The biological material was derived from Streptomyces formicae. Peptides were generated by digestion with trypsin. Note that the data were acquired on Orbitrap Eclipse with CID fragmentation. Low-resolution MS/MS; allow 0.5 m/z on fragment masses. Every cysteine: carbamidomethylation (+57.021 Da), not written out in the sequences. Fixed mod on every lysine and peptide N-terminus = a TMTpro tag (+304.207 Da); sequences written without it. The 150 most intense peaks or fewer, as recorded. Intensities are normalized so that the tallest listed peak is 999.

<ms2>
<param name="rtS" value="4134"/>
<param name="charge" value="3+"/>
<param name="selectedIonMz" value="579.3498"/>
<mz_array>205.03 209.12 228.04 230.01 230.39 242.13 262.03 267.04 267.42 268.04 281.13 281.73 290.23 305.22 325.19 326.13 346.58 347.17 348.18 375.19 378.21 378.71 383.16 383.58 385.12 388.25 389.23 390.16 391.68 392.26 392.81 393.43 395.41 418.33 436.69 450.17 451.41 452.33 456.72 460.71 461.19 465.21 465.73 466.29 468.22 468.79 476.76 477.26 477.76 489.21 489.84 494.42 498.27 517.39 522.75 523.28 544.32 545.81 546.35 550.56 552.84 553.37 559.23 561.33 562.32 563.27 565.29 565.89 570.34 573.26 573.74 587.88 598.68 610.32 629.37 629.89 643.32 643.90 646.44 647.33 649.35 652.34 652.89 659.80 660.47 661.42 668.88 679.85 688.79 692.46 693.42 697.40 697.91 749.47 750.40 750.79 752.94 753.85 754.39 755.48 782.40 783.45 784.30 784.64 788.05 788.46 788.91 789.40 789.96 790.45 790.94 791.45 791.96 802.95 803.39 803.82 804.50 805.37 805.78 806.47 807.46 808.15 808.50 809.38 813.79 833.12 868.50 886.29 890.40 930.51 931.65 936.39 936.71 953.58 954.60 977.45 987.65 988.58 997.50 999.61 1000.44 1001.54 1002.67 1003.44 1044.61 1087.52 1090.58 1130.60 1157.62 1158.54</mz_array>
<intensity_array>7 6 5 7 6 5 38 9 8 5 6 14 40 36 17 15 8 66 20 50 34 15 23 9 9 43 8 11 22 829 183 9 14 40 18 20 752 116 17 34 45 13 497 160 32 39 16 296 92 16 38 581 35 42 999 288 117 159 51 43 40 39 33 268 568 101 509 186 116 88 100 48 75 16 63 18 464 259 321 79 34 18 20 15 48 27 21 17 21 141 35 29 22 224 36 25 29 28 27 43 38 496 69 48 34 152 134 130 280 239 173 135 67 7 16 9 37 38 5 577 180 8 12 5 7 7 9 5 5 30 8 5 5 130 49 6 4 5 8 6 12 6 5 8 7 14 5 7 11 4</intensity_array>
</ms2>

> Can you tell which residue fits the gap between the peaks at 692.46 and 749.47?
A difference of 57.01 is observed; it matches glycine (G), residue mass 57.02.

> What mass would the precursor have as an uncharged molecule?
With 1.00728 as the proton mass, (m/z − 1.00728) × 3 = 1735.028 Da.

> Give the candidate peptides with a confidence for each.
LVEHFGGLQK
Confidence: 0.99
Runners-up: n/a

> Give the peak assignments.
y(2)^2+ 290.23
b(4)^2+ 392.26
b(1) 418.33
y(1) 451.41
y(1) 13C 452.33
b(5)^2+ 465.73
y(6)^2+ 477.26
b(6)^2+ 494.42
b(2) 517.39
b(7)^2+ 522.75
y(7)^2+ 545.81
y(2)-18 561.33
y(2)-17 562.32
y(2)-17 13C 563.27
b(8)-18^2+ 570.34
b(9)^2+ 643.32
b(3) 646.44
b(3) 13C 647.33
y(3) 692.46
y(3) 13C 693.42
y(4) 749.47
y(4) 13C 750.40
a(4) 755.48
b(4) 783.45
b(4) 13C 784.30
y(5) 806.47
y(5) 13C 807.46
b(5) 930.51
b(5) 13C 931.65
y(6) 953.58
y(6) 13C 954.60

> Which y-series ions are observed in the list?
y1, y2, y3, y4, y5, y6 and y7.